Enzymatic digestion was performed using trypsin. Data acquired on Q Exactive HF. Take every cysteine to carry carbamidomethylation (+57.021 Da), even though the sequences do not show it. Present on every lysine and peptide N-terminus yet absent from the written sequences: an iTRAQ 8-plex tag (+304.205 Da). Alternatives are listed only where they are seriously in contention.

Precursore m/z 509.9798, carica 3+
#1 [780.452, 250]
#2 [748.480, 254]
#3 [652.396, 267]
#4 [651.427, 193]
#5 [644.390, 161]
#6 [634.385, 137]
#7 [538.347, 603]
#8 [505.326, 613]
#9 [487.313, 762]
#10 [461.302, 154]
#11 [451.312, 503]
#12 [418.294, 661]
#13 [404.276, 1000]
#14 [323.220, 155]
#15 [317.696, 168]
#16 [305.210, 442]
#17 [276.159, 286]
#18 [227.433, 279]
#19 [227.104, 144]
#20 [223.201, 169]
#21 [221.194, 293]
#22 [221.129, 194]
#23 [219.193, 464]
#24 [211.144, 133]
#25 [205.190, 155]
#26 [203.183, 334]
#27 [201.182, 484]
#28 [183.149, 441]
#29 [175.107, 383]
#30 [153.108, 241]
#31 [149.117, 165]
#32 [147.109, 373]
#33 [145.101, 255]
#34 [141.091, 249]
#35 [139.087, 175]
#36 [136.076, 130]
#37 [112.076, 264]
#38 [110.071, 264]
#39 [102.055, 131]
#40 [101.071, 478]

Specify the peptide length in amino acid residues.
8 residues long.

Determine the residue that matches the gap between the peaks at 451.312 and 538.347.
The spacing comes out at 87.035. That corresponds to serine (S), residue mass 87.032.

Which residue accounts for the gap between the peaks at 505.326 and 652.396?
Here the gap is 147.070, a match for phenylalanine (F) with its residue mass of 147.068.

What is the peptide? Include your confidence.
VTFQPLSK, very strong, 99%

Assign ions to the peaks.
{"101.071": "immonium Q", "305.210": "tag ion", "404.276": "b1+", "451.312": "y1+", "487.313": "b2-H2O+", "505.326": "b2+", "538.347": "y2+", "634.385": "b3-H2O+", "651.427": "y3+", "652.396": "b3+", "748.480": "y4+", "780.452": "b4+"}

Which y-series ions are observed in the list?
y1, y2, y3 and y4.

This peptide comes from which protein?
phenylalanine--tRNA ligase (A0A8C2Y4D0), residues 424 to 431 (not unique: other genes encoding it, 9).